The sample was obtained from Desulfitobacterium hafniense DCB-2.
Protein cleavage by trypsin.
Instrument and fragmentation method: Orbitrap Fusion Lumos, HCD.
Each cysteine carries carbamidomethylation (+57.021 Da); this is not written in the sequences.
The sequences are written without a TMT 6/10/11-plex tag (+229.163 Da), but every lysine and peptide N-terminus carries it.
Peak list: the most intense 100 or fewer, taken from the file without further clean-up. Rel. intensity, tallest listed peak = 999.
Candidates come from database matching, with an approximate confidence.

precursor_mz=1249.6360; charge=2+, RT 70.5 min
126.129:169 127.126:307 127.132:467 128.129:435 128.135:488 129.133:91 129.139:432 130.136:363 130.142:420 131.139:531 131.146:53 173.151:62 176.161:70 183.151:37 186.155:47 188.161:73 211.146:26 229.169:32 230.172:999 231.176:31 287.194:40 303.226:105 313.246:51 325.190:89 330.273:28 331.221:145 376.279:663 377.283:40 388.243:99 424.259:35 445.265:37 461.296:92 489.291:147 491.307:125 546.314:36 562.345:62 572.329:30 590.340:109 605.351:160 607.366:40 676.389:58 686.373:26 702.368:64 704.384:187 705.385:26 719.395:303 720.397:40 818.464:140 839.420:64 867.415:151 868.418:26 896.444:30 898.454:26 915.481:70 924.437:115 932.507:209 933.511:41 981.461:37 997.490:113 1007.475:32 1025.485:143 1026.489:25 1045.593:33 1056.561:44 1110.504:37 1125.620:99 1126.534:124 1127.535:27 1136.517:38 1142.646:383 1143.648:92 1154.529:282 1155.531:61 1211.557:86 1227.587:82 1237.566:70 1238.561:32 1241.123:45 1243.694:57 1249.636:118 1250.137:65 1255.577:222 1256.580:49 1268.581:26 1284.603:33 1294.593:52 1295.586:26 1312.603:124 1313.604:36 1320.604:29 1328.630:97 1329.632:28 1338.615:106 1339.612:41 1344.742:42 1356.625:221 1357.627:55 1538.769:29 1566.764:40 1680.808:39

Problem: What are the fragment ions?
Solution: 376.279: y1 +K, 491.307: y2 +D, 605.351: y3 +N, 719.395: y4 +N, 818.464: y5 +V, 932.507: y6 +N, 1045.593: y7 +I, 1142.646: y8 +P, 1243.694: y9 +T, 1344.742: y10 +T, 331.221: b1 +T, 388.243: b2 +G, 489.291: b3 +T, 590.340: b4 +T, 704.384: b5 +N, 867.415: b6 +M(diox), 924.437: b7 +G, 1025.485: b8 +T, 1154.529: b9 +E, 1255.577: b10 +T, 1356.625: b11 +T, 1566.764: b13 +PI, 1680.808: b14 +N, 702.368: y4-NH3, 915.481: y6-NH3, 1125.620: y8-NH3, 572.329: b4-H2O, 686.373: b5-H2O, 1007.475: b8-H2O, 1136.517: b9-H2O, 1237.566: b10-H2O, 1338.615: b11-H2O, 303.226: a1, 461.296: a3, 562.345: a4, 676.389: a5, 839.420: a6, 896.444: a7, 997.490: a8, 1126.534: a9, 1227.587: a10, 1328.630: a11, 1538.769: a13, 1241.123: parent-NH3²⁺, 1249.636: parent²⁺, 183.151: int PI-CO, 211.146: int PI, 325.190: int PIN, 424.259: int PINV, 230.172: intact tag, 126.129: reporter, 127.126: reporter, 127.132: reporter, 128.129: reporter, 128.135: reporter, 129.133: reporter, 129.139: reporter, 130.136: reporter, 130.142: reporter, 131.139: reporter, 131.146: reporter, 231.176: intact tag+i, 377.283: y1+i, 705.385: b5+i, 720.397: y4+i, 868.418: b6+i, 933.511: y6+i, 1026.489: b8+i, 1127.535: a9+i, 1143.648: y8+i, 1155.531: b9+i, 1238.561: b10-H2O+i, 1250.137: parent²⁺+i, 1256.580: b10+i, 1329.632: a11+i, 1339.612: b11-H2O+i, 1357.627: b11+i

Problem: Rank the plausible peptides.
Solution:
* TGTTNM(diox)GTETTPINVNNDK 90%

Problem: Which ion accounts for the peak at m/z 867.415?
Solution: Peak at m/z 867.415, assigned b6: the first 6 residues (TGTTNM), charge 1+.

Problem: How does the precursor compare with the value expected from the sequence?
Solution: Calculated m/z: 1249.6259; error: +8.1 ppm.

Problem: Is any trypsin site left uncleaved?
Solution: Missed sites: 0.

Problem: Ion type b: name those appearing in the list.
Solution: b1, b2, b3, b4, b5, b6, b7, b8, b9, b10, b11, b13 and b14.